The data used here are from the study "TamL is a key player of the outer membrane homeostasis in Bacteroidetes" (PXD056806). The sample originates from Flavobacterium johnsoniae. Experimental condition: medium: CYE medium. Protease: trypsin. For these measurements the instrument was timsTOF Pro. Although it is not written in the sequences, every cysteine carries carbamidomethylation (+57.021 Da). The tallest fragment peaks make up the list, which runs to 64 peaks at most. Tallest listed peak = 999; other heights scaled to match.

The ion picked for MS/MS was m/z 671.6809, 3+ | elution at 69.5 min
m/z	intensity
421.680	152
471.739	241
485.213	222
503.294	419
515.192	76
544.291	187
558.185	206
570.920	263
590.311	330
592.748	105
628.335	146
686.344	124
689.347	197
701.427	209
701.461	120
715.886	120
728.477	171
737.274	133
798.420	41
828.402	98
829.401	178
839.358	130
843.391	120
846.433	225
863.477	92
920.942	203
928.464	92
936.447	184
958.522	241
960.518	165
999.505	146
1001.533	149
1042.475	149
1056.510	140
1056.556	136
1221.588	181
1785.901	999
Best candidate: NIPCTVIEAGPCVVTQVR
Confidence: fairly confident
Next best: none in contention
Mods: only the fixed ones
Formula: C85H145N25O27S2
Monoisotopic mass: 2012.0183 Da
Explained intensity: 30%
Cleavages seen: 6 of 17
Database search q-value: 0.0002
Measured neutral mass: 2012.021 Da
Order taken from the database: N1-I2, P3-C4, T5-I7, E8-G10, P11-C12, T15-R18
Fragment ions:
| m/z | ion |
|---|---|
| 1785.901 | y16 |
| 503.294 | y4 |
| 958.522 | y8 |
| 485.213 | b4 |
| 701.427 | y6 |
| 798.420 | b7 |